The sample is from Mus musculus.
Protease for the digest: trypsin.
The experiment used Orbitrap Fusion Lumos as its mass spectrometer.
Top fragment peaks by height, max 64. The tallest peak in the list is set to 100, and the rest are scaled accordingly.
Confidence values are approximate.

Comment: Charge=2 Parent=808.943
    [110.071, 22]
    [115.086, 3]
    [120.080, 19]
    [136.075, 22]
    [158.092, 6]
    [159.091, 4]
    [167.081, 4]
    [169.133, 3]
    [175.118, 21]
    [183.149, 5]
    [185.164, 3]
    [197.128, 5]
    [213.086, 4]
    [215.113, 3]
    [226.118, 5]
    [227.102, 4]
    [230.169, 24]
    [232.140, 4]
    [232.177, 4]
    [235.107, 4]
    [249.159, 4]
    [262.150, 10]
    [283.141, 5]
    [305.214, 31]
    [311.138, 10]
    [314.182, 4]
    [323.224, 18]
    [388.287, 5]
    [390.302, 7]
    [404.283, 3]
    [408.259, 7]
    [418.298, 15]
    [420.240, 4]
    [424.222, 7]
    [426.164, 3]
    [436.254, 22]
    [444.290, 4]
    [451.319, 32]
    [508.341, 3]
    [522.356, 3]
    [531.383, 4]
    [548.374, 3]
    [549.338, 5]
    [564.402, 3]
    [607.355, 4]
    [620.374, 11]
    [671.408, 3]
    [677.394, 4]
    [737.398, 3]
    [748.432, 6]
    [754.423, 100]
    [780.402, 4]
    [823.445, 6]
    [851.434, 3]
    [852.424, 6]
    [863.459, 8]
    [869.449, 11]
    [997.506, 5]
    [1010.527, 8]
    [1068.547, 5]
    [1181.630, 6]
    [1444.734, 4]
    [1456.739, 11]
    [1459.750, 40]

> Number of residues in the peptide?
It contains 12 residues.

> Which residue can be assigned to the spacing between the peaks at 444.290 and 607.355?
The separation is 163.065, consistent with tyrosine (Y) at residue mass 163.063.

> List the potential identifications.
- [+304.2071]-MIAGAN[+0.9840]FYIVGR - 99%

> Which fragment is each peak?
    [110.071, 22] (?)
    [115.086, 3] (?)
    [120.080, 19] (imm(F))
    [136.075, 22] (imm(Y))
    [158.092, 6] (y1-NH3)
    [159.091, 4] (?)
    [167.081, 4] (?)
    [169.133, 3] (?)
    [175.118, 21] (y1)
    [183.149, 5] (?)
    [185.164, 3] (?)
    [197.128, 5] (?)
    [213.086, 4] (?)
    [215.113, 3] (y2-NH3)
    [226.118, 5] (?)
    [227.102, 4] (?)
    [230.169, 24] (?)
    [232.140, 4] (y2)
    [232.177, 4] (?)
    [235.107, 4] (?)
    [249.159, 4] (?)
    [262.150, 10] (?)
    [283.141, 5] (FY-CO internal)
    [305.214, 31] (whole tag)
    [311.138, 10] (FY internal)
    [314.182, 4] (y3-NH3)
    [323.224, 18] (?)
    [388.287, 5] (?)
    [390.302, 7] (?)
    [404.283, 3] (?)
    [408.259, 7] (a1)
    [418.298, 15] (?)
    [420.240, 4] (?)
    [424.222, 7] (FYI internal)
    [426.164, 3] (N[+0.9840]FY internal)
    [436.254, 22] (b1)
    [444.290, 4] (y4)
    [451.319, 32] (?)
    [508.341, 3] (?)
    [522.356, 3] (?)
    [531.383, 4] (?)
    [548.374, 3] (?)
    [549.338, 5] (b2)
    [564.402, 3] (?)
    [607.355, 4] (y5)
    [620.374, 11] (b3)
    [671.408, 3] (?)
    [677.394, 4] (b4)
    [737.398, 3] (y6-NH3)
    [748.432, 6] (b5)
    [754.423, 100] (y6)
    [780.402, 4] (?)
    [823.445, 6] (?)
    [851.434, 3] (?)
    [852.424, 6] (y7-NH3)
    [863.459, 8] (b6)
    [869.449, 11] (y7)
    [997.506, 5] (y9)
    [1010.527, 8] (b7)
    [1068.547, 5] (y10)
    [1181.630, 6] (y11)
    [1444.734, 4] (?)
    [1456.739, 11] (?)
    [1459.750, 40] (?)

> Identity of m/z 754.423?
m/z 754.423 is labelled y6, which refers to the last 6 residues (FYIVGR), charge 1+.